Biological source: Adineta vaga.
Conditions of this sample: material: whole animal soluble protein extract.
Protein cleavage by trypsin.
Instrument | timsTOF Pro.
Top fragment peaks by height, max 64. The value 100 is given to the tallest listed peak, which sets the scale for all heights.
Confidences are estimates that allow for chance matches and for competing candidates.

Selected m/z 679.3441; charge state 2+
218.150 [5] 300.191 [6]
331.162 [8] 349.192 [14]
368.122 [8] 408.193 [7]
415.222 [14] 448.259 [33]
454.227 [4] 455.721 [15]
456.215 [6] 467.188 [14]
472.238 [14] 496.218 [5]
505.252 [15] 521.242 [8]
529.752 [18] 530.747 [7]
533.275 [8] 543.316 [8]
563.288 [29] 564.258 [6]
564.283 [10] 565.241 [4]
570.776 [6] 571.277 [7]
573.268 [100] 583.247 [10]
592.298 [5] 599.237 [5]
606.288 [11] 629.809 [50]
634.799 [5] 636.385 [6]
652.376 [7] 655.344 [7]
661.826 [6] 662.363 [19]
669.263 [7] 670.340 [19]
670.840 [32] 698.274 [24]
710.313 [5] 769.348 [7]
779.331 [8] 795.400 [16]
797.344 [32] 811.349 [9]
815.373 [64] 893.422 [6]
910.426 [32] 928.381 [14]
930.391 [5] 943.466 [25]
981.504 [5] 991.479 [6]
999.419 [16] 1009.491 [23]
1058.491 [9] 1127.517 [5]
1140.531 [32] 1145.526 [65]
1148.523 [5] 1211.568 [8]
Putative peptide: VISDKHDDVMAK - 99%
Modifications: none
Elemental formula: C57H96N16O20S
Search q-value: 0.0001
Neutral mass: 1356.674 Da
Residues whose order the peaks leave open: H6-D7
Peaks accounted for: 218.150 is y2, 300.191 is b3, 331.162 is internal SDK, 349.192 is y3, 368.122 is internal HDD, 408.193 is y7^2, 415.222 is b4, 448.259 is y4, 455.721 is b8^2, 467.188 is internal HDDV, 472.238 is y8^2, 496.218 is internal DKHD, 505.252 is b9^2, 521.242 is y9-17^2, 529.752 is y9^2, 543.316 is b5, 563.288 is y5, 564.258 is y10-18^2, 570.776 is b10^2, 571.277 is b10^2 M+1, 573.268 is y10^2, 606.288 is b11^2, 629.809 is y11^2, 662.363 is b6-18, 670.340 is parent-18^2, 670.840 is parent-17^2, 795.400 is b7, 815.373 is y7, 910.426 is b8, 943.466 is y8, 981.504 is a9, 991.479 is b9-18, 1009.491 is b9, 1058.491 is y9, 1127.517 is y10-18, 1140.531 is b10, 1145.526 is y10, 1211.568 is b11